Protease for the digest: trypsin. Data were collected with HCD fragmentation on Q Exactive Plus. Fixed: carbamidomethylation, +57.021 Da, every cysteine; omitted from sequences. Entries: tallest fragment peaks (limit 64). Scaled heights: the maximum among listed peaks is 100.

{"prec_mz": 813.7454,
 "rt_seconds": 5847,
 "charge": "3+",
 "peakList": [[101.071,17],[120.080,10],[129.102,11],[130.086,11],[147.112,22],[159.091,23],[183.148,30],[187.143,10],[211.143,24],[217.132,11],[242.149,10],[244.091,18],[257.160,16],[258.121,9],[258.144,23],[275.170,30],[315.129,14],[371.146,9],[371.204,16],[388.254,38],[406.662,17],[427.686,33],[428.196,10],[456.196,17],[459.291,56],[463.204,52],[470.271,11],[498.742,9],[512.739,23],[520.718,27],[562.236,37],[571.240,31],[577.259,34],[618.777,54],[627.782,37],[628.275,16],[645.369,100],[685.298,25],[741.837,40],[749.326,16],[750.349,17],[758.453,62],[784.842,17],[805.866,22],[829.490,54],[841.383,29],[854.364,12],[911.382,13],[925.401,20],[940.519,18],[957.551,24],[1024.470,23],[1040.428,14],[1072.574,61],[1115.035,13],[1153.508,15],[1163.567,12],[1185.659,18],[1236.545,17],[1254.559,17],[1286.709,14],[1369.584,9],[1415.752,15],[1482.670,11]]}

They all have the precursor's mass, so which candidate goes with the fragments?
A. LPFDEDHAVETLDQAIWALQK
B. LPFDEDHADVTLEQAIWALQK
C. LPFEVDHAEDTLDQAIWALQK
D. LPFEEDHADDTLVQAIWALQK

Candidate A: LPFDEDHAVETLDQAIWALQK. b and y ions with a match: 29 for A, 21 for B, 22 for C and 15 for D.

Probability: 99%
Annotated peaks:
101.071 immonium Q
120.080 immonium F
129.102 y1-H2O
130.086 y1-NH3
147.112 y1
159.091 immonium W
183.148 a2
211.143 b2
242.149 internal-LQ
244.091 internal-DQ
257.160 y2-H2O
258.121 internal-WA
258.144 y2-NH3
275.170 y2
315.129 internal-DQA
371.204 internal-AIW
388.254 y3
427.686 b7++
459.291 y4
463.204 b8++
512.739 b9++
577.259 b10++
618.777 b11-H2O++
627.782 b11++
645.369 y5
741.837 b13++
758.453 y6
805.866 b14++
829.490 y7
841.383 b15++
854.364 b7
925.401 b8
940.519 y8-NH3
957.551 y8
1024.470 b9
1072.574 y9
1115.035 y19++
1153.508 b10
1163.567 y20++
1185.659 y10
1236.545 b11-H2O
1254.559 b11
1286.709 y11
1415.752 y12
1482.670 b13